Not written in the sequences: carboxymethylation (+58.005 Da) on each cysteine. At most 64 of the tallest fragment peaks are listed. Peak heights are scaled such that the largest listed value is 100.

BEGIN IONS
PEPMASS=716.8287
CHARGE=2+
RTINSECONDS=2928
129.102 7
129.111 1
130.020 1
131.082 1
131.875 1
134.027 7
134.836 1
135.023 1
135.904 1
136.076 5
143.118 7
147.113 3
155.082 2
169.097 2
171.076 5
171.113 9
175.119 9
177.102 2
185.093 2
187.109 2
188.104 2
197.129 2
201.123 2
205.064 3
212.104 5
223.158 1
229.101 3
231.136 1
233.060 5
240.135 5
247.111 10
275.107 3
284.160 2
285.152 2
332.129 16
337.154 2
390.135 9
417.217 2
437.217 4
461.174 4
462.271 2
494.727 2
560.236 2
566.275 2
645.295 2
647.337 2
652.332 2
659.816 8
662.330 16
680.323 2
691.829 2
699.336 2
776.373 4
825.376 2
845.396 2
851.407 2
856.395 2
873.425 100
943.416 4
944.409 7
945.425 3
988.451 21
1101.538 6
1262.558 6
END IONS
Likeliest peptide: VACIDPNPNFER (99%)
Modified residues: only the fixed ones
Formula: C61H93N17O21S
Error: -1.7 ppm
Share of listed intensity explained: 69%
Bonds covered: 7 of 11
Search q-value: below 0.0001
Residues the ladder does not order: V1-A2, P8-E11
Matched peaks:
143.118: a2
171.113: b2
175.119: y1
205.064: int AC-CO
212.104: int PN
233.060: int AC
247.111: int CI-CO
275.107: int CI
332.129: b3
390.135: int CID
437.217: y7(2+)
461.174: int ACID
494.727: y8(2+)
560.236: b5
645.295: y5-NH3
662.330: y5
776.373: y6
856.395: y7-NH3
873.425: y7
988.451: y8
1101.538: y9
1262.558: y10

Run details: The sample was sourced from Sus scrofa. Sample details: material: vocal fold; treatment: decellularized. Protease: trypsin. Data were collected on Orbitrap Fusion.